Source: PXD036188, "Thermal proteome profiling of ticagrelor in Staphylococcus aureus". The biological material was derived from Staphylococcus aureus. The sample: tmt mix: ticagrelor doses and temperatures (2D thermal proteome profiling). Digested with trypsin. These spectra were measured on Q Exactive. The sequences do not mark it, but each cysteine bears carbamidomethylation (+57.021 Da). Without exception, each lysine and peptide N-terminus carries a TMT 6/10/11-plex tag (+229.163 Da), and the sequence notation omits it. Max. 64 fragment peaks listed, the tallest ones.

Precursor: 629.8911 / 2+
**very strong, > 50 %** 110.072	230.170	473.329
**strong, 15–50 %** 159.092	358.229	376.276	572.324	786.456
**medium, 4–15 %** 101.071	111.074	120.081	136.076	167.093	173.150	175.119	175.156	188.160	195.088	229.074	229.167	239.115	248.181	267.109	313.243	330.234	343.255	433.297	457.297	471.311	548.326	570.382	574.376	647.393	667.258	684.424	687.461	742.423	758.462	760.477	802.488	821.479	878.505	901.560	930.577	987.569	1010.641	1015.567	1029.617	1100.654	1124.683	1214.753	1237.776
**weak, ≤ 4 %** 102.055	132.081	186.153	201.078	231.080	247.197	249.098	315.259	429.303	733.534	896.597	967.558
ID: QVDLTPK
ID confidence: secure
Mods: only the fixed ones | Matched intensity: 47% | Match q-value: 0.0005 | Order taken from the database: none
Ions assigned: imm(Q) (101.071), intact tag (230.170), a1 (330.234), b1 (358.229), y1 (376.276), a2 (429.303), b2 (457.297), y2 (473.329), b3 (572.324), y3 (574.376), y4 (687.461), a5 (758.462), b5 (786.456), y5 (802.488), y6 (901.560)